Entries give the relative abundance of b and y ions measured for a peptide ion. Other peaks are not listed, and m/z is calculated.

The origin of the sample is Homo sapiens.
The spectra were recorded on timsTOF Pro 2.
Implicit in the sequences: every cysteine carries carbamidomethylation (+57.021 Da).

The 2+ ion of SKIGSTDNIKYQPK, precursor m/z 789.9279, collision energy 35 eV
329.2183 / 1000 b3
386.2398 / 556 b4
473.2718 / 654 b5
535.2875 / 852 y4
663.3824 / 296 y5
689.3464 / 494 b7
776.4665 / 605 y6
890.5094 / 593 y7
916.4734 / 506 b9
1005.5364 / 259 y8
1106.5841 / 247 y9
1193.6161 / 309 y10
1250.6376 / 333 y11
1335.6903 / 580 b12
1363.7216 / 704 y12

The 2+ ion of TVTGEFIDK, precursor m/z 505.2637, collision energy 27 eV
201.1234 / 133 b2
262.1397 / 168 y2
302.1711 / 82 b3
375.2238 / 231 y3
488.2351 / 133 b5
522.2922 / 418 y4
635.3035 / 111 b6
651.3348 / 389 y5
708.3563 / 345 y6
809.4039 / 1000 y7
863.4146 / 95 b8
908.4724 / 260 y8

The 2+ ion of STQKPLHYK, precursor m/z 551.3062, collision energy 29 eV
445.2405 / 982 b4
447.2350 / 625 y3
657.3719 / 750 y5
785.4669 / 411 y6
792.4363 / 786 b7
955.4996 / 1000 b8

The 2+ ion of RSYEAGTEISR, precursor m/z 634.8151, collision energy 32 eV
262.1510 / 161 y2
375.2350 / 936 y3
504.2776 / 903 y4
536.2463 / 468 b4
662.3468 / 387 y6
664.3049 / 1000 b6
733.3839 / 1000 y7
765.3526 / 371 b7
862.4265 / 387 y8
894.3952 / 742 b8
1025.4899 / 726 y9
1094.5112 / 774 b10
1112.5219 / 1000 y10

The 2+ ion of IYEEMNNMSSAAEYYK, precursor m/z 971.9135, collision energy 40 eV
277.1547 / 1000 b2
310.1761 / 674 y2
406.1973 / 202 b3
473.2395 / 442 y3
535.2399 / 318 b4
602.2820 / 264 y4
666.2803 / 496 b5
673.3192 / 550 y5
744.3563 / 101 y6
780.3232 / 240 b6
831.3883 / 85 y7
894.3662 / 225 b7
918.4203 / 78 y8
1025.4067 / 333 b8
1049.4608 / 542 y9
1112.4387 / 225 b9
1163.5038 / 240 y10
1270.5078 / 364 b11
1277.5466 / 302 y11
1408.5872 / 171 y12
1470.5875 / 310 b13
1537.6298 / 333 y13
1633.6509 / 202 b14

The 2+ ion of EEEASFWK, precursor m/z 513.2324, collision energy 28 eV
333.1921 / 526 y2
480.2605 / 184 y3
567.2925 / 825 y4
638.3297 / 395 y5
767.3723 / 1000 y6
879.3519 / 324 b7
896.4149 / 228 y7

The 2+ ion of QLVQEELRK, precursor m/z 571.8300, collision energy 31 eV
303.2139 / 150 y2
341.2183 / 1000 b3
416.2980 / 251 y3
469.2769 / 258 b4
545.3406 / 443 y4
598.3195 / 132 b5
674.3832 / 725 y5
802.4418 / 587 y6
840.4462 / 84 b7
901.5101 / 754 y7
996.5472 / 138 b8
1014.5942 / 204 y8